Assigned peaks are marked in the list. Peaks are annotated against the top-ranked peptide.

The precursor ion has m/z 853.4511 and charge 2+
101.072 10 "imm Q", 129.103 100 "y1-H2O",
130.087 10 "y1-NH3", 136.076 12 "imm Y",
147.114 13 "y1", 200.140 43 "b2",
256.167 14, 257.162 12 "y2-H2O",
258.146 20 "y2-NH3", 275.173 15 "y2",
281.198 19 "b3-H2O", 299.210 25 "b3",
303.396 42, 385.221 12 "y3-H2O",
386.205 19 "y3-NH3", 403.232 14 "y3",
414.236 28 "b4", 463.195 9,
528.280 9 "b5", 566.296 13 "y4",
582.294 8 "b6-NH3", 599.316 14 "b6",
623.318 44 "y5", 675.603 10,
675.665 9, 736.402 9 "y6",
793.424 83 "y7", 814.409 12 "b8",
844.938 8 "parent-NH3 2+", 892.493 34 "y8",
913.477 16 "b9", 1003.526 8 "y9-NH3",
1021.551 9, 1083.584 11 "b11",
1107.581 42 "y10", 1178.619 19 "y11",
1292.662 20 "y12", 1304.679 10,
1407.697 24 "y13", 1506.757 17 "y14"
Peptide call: AKVN(deam)NASQVGLGYQQK
Confidence: confident, 99%
Modifications: deamidation on N4
Chemical formula: C73H120N22O25
Mass error: +4.8 ppm
Intensity explained: 88%
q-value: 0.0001
From protein: Voltage-dependent anion-selective channel (porin, Q94920)
Protein's organism: Drosophila melanogaster
Stretches of unproven order: A1-K2, S7-Q8

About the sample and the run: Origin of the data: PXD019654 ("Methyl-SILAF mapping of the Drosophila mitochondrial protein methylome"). The sample was obtained from Drosophila melanogaster. Proteins were subjected to digestion with trypsin. Fragmentation by HCD.